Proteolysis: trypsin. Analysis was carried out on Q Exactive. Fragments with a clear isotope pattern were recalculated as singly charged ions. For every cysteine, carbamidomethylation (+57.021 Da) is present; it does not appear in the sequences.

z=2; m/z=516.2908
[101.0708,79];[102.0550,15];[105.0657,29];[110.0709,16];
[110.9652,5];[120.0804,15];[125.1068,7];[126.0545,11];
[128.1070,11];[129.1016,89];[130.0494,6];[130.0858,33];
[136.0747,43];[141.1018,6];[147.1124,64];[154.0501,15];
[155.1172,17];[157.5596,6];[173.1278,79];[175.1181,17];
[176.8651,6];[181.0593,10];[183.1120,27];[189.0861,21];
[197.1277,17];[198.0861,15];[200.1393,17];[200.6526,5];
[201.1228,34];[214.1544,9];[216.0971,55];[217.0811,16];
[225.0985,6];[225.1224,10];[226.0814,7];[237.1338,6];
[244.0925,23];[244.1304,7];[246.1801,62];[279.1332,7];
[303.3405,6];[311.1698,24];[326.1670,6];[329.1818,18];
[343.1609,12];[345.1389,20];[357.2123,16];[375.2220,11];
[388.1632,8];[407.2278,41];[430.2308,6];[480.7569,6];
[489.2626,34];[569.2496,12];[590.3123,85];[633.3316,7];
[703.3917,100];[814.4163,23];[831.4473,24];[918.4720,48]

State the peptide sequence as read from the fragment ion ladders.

The precursor m/z of 516.2908 at charge 2+ translates to a neutral mass of 1030.567 Da.

y series, C-terminal end first, starting from the mass of water plus a proton (19.018):
y1 147.1124: +128.0946 = K
y2 246.1801: +99.0677 = V
y3 375.2220: +129.0419 = E
y4 489.2626: +114.0406 = N
y5 590.3123: +101.0497 = T
y6 703.3917: +113.0794 = L/I
y7 831.4473: +128.0556 = Q
y8 918.4720: +87.0247 = S
Last y ion to MH+: 113.10 = L/I

From a start of one proton (1.007), the b ions read from the N-terminal end:
b2 201.1228: +200.1155 = possibly L/I + S, or T + V (order not shown)
b3 329.1818: +128.0590 = Q

Matched to LSQLTNEVK, 1030.566 Da calc. The ladders do not distinguish L from I.

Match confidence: very strong
Labelled peaks: 147.1124 y1; 246.1801 y2; 375.2220 y3; 489.2626 y4; 590.3123 y5; 703.3917 y6; 831.4473 y7; 918.4720 y8; 201.1228 b2; 329.1818 b3; 129.1016 y1-H2O; 130.0858 y1-NH3; 357.2123 y3-H2O; 814.4163 y7-NH3; 407.2278 y7-H2O²⁺; 183.1120 b2-H2O; 311.1698 b3-H2O; 173.1278 a2; 198.0861 SQ-H2O internal; 216.0971 SQ internal; 226.0814 NE-H2O internal; 244.0925 NE internal; 343.1609 NEV internal; 345.1389 TNE internal; 430.2308 SQLT internal; 101.0708 Imm-Q; 102.0550 Imm-E